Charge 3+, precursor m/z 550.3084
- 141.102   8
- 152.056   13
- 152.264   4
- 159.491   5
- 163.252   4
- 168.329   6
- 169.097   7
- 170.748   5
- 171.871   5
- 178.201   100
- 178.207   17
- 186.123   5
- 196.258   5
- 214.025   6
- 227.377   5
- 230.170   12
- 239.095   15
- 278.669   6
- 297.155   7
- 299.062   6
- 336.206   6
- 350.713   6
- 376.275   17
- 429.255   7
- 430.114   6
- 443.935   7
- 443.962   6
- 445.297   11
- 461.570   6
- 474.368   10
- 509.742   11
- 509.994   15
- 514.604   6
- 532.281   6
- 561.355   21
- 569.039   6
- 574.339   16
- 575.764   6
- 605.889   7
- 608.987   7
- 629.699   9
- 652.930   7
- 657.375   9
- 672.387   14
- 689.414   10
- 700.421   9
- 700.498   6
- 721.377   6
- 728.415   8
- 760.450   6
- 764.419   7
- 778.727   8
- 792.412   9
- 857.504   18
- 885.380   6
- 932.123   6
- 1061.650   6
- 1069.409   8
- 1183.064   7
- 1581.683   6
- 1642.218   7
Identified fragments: 376.275 -> y1; 561.355 -> y3; 689.414 -> y4; 760.450 -> y5; 857.504 -> y6; 429.255 -> y6^2; 445.297 -> b2; 574.339 -> b3; 721.377 -> b4; 792.412 -> b5; 672.387 -> y4-17; 278.669 -> b3-18^2; 657.375 -> b4-64; 728.415 -> b5-64; 764.419 -> a5; 297.155 -> int(PAQ); 230.170 -> cleaved tag
Putative peptide: K[+229.1629]SEM[+15.9949]APAQGQK[+229.1629]
Confidence in the match: good, 90%
Lower-ranked matches: [+229.1629]-KSEM[+15.9949]APAQGQK[+229.1629] [speculative, 5%]
Theoretical neutral mass: 1647.9020 Da
Matched intensity: 31%
Cleavages seen: 8 of 10
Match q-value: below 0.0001
Order taken from the database: K1-S2, G9-Q10

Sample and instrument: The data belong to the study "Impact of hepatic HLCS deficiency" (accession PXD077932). Sample from Mus musculus. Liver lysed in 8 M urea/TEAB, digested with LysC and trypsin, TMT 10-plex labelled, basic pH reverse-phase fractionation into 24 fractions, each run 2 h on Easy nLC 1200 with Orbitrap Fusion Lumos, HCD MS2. Experimental condition: run type: fraction series; material: liver; genotype: Hlcs floxed; time: 24 h fasted; tmt mix: eGFP-injected control and iCre-injected Hlcs liver knockout; fraction: 20. Protease used: trypsin. MS/MS on Orbitrap Fusion Lumos, fragmentation by HCD.